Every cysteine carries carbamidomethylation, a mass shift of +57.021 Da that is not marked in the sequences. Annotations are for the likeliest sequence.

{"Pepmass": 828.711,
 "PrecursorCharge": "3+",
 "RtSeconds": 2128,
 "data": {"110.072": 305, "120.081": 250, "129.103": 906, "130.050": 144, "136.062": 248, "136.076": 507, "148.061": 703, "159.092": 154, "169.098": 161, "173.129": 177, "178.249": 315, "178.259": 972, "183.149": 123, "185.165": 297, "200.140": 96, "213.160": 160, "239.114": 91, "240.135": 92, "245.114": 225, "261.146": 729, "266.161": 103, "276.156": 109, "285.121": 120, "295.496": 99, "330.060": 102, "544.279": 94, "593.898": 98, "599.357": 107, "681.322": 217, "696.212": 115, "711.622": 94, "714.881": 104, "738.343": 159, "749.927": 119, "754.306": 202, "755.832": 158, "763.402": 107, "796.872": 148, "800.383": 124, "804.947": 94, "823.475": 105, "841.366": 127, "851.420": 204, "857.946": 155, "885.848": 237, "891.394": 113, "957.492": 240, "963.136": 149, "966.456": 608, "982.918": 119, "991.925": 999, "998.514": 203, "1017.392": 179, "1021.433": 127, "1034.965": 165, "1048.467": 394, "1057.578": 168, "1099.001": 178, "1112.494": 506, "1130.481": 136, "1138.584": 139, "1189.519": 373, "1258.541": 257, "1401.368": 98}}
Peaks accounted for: 148.061 = y1, 261.146 = y2, 213.160 = b2, 681.322 = b6, 738.343 = b7, 851.420 = b8, 966.456 = b9, 991.925 = b19(2+), 1048.467 = b20(2+), 1112.494 = b21(2+), 130.050 = y1-18, 982.918 = b19-18(2+), 185.165 = a2, 110.072 = immonium H, 136.076 = immonium Y
Likeliest peptide: VISDEHGIDPTGSYHGDSDLQLE
Estimated probability: 90%
Other contenders: nothing close
Calculated mass: 2483.1088 Da | Explained intensity: 40% | Bond coverage: 9 of 22 | Order not fixed by the main ion series: V1-I2, S3-H6, P10-D19

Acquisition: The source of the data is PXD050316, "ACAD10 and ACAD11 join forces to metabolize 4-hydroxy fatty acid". The sample was sourced from Homo sapiens. Experimental condition: material: cell lysate affinity pull-down; extract: anti-HA pull-down. Proteins were subjected to digestion with Glu-C. Peptides were fragmented with HCD and the spectra were recorded on Orbitrap Fusion Lumos.